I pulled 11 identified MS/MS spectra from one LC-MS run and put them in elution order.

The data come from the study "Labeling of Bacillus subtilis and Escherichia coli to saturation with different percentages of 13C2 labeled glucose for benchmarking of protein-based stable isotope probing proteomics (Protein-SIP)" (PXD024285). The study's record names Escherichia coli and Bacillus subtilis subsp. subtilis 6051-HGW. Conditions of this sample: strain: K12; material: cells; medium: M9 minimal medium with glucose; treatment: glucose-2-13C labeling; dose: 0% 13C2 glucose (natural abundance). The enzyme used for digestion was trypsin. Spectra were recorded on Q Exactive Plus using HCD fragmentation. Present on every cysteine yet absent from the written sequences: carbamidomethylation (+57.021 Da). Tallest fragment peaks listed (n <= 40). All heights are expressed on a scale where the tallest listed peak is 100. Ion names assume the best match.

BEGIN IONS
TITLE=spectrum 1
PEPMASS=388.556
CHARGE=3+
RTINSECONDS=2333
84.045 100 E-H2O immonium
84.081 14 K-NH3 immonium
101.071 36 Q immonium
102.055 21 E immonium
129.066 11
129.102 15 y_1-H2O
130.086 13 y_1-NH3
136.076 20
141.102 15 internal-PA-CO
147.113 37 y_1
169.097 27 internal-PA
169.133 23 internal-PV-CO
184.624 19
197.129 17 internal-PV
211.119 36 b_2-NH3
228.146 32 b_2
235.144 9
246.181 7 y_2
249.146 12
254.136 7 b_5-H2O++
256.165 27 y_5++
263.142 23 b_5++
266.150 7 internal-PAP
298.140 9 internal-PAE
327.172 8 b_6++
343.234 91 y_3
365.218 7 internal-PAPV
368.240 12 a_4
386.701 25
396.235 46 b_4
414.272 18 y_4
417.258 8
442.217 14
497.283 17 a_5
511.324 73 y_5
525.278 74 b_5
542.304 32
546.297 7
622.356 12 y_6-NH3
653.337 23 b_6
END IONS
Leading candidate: ARPAEQPAPVK (almost certain, 99%)
Source protein: Tail-specific protease (prc, P23865)

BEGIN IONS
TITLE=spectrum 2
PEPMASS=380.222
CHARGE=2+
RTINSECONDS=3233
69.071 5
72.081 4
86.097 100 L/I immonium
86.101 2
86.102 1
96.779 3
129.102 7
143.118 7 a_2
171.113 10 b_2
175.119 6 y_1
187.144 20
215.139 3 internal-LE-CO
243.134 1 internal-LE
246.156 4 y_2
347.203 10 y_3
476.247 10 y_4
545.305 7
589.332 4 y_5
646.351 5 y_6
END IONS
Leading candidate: IGLETAR (almost certain, 99%)
Source protein: Carbamoyl phosphate synthase large chain (carB, P63737)

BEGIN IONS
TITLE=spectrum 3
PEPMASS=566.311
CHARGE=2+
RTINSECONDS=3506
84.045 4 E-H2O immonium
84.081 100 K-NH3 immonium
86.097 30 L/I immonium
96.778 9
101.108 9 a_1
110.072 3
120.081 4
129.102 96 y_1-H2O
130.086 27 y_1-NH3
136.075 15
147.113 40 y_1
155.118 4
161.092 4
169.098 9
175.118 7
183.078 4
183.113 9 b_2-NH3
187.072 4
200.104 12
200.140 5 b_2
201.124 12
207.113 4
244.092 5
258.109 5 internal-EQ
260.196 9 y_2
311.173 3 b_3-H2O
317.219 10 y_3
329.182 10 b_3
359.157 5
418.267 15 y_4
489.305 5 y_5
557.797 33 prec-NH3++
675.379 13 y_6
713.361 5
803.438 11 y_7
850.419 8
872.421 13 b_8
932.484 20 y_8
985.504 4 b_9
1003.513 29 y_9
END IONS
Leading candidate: KAEQWATGLK (almost certain, 99%)
Source protein: Outer membrane porin F (ompF, P02931)

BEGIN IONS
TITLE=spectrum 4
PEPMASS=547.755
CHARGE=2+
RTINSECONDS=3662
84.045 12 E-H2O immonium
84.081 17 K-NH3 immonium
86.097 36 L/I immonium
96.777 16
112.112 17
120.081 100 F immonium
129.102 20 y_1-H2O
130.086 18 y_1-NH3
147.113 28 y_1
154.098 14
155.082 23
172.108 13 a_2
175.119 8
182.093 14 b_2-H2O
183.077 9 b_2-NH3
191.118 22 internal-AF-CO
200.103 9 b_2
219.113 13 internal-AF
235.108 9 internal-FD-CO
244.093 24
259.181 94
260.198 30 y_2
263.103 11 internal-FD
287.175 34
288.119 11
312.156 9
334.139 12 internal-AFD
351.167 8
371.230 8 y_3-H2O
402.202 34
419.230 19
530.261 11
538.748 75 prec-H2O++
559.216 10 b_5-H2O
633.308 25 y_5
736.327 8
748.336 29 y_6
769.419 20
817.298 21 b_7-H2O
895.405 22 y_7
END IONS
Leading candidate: QAFDDEELK (almost certain, 99%)
Source protein: Threonine synthase (thrC, P00934)

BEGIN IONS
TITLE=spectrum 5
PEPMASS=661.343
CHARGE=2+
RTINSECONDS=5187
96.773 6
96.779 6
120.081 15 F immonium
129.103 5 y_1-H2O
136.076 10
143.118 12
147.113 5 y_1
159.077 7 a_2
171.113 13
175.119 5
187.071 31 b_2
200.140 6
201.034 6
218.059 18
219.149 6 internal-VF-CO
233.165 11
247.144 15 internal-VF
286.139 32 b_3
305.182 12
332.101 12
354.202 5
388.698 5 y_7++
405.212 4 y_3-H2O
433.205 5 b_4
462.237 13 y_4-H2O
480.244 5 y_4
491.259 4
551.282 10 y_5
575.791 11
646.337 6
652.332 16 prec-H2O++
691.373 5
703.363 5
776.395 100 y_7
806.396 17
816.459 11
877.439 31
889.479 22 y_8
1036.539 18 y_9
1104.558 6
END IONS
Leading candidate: GEVFLPQAGFEK (almost certain, 99%)
Source protein: DNA ligase (ligA, Q8XBL5)

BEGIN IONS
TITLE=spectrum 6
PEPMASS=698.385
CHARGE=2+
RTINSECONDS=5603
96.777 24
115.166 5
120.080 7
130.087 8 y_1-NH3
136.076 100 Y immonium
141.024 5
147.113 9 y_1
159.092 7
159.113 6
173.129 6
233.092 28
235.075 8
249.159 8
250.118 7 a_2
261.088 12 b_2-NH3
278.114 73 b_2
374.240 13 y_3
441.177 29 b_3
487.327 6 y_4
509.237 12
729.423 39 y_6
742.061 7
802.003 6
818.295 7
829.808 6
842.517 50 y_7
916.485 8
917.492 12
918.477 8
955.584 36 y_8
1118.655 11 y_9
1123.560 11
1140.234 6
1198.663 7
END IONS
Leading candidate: YNYLINQLNIK (almost certain, 99%)
Source protein: Outer membrane protein TolC (tolC, P02930)

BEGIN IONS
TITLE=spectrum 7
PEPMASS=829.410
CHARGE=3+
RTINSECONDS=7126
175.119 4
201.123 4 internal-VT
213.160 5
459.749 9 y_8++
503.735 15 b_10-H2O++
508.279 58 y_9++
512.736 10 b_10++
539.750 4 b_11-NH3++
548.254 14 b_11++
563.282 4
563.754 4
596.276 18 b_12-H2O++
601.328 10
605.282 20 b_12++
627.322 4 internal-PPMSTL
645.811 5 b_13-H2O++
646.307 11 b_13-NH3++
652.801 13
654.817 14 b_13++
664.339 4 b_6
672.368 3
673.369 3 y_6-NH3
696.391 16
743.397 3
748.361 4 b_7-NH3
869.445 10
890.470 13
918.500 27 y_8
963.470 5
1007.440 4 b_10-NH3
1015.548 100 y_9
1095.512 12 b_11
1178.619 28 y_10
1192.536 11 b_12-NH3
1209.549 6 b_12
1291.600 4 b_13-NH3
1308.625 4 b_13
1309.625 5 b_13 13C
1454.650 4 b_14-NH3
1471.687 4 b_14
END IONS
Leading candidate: QLGHEVTGSDANVYPPMSTLLEK (highly likely, 90%)
Source protein: UDP-N-acetylmuramate--L-alanyl-gamma-D-glutamyl-meso-2,6-diaminoheptandioate ligase (mpl, P37773)

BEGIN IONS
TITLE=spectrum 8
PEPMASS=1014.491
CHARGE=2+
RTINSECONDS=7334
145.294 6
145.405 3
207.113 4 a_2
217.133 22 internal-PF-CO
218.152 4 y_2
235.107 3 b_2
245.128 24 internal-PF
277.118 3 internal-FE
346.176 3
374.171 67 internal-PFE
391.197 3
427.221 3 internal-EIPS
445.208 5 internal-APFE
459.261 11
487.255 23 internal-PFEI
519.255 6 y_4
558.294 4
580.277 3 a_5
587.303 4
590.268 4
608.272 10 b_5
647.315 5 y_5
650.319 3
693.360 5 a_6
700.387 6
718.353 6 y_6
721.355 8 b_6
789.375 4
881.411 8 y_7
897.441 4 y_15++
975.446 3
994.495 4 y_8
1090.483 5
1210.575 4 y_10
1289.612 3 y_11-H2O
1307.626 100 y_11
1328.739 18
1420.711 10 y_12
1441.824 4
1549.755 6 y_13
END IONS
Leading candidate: YAPFEIPSEIYAQWDAK (almost certain, 99%)
Source protein: Transketolase 1 (tktA, P27302)

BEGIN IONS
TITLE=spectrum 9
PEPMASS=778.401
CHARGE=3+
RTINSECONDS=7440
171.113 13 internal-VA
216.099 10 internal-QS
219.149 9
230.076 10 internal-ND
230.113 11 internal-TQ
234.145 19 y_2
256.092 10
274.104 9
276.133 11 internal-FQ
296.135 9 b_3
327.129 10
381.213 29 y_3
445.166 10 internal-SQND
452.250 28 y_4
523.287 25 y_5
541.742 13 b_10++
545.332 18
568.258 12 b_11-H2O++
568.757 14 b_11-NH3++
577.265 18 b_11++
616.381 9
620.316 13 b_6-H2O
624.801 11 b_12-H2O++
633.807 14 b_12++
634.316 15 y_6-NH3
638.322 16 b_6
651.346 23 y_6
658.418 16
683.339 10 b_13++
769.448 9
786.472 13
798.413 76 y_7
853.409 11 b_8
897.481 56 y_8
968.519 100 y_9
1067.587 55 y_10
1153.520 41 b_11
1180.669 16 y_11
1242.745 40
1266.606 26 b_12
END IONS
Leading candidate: GHTLTQSQNDALVAVFQAAFSK (almost certain, 99%)
Source protein: Outer membrane protein assembly factor BamC (bamC, P0A903)
Likely interfering peptide: GDTAGTGGKPATLSTGAVVKVPLFVQIGEVIK (4+), giving 274.10 (b_3); 545.33 (y_5); 786.47 (y_7); 1242.75 (y_11)

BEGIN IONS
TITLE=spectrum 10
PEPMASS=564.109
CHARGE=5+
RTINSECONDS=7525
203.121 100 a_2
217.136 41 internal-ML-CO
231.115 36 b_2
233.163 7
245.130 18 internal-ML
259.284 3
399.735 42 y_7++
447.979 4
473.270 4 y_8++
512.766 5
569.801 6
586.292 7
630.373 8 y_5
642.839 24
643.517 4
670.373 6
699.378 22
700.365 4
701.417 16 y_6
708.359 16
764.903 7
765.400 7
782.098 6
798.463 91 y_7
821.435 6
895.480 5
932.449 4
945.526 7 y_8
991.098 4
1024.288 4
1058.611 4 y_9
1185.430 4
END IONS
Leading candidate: MVMLFTNSHTIRDVILFPAMRPVK (highly likely, 90%)
Source protein: Lysine--tRNA ligase (lysS, Q8XD57)

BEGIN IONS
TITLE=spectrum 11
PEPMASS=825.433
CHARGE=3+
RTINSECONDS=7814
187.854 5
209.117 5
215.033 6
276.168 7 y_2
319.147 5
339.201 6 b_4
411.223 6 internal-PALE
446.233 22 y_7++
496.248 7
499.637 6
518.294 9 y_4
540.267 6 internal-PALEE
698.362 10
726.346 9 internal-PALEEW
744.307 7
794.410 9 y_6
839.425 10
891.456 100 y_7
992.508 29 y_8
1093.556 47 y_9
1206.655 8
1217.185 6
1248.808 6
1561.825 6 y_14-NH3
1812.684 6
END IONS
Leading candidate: GIPALEEWLTSALTTPFELETR (highly likely, 90%)
Source protein: Molybdopterin adenylyltransferase (mog, P0AF04)